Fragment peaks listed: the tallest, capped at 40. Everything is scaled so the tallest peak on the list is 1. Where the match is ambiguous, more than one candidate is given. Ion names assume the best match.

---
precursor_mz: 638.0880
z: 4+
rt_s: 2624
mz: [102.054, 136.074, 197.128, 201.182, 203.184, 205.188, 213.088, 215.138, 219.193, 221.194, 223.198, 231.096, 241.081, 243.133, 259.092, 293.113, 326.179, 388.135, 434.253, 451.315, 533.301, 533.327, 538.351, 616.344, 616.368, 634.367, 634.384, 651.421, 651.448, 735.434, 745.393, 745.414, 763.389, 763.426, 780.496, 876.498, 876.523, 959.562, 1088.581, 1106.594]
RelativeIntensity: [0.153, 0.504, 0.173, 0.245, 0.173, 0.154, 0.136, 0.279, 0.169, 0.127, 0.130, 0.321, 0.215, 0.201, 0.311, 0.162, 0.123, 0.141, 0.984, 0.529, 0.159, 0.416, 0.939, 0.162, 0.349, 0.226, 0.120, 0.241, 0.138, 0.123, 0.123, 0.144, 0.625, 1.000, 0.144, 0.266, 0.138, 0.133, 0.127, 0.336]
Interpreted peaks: 451.315 -> y1, 538.351 -> y2, 434.253 -> b1, 533.327 -> b2, 634.367 -> b3, 763.426 -> b4, 876.498 -> b5, 1106.594 -> b7, 616.368 -> b3-H2O, 745.414 -> b4-H2O, 1088.581 -> b7-H2O, 197.128 -> internal-IT-H2O, 213.088 -> internal-TE-H2O, 215.138 -> internal-IT, 231.096 -> internal-TE, 241.081 -> internal-EE-H2O, 243.133 -> internal-EI, 259.092 -> internal-EE, 293.113 -> internal-EY, 388.135 -> internal-EEE, 102.054 -> E immonium, 136.074 -> Y immonium
Candidate: (itraq8)-EVTEITEIEEEYEISK(itraq8) (very strong, 99%)
PTMs: an iTRAQ 8-plex tag on the N-terminus and an iTRAQ 8-plex tag on K16 | Molecular formula: C98[13C]14H181N23[15N]2O41 | Calculated mass: 2548.3257 Da | Mass error: -1.1 ppm | Matched intensity: 71% | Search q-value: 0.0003 | Source protein: Titin (TTN, A0ABI8A553) | Observed mass: 2548.323 Da | Order not fixed by the main ion series: T6-E7, I8-I14

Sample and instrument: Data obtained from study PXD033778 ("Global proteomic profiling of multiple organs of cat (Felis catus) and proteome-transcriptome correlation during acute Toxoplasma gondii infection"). Organism: Felis catus. Sample details: time: 7 days post-infection. The protease here was trypsin. Tandem mass spectra were obtained on TripleTOF 5600.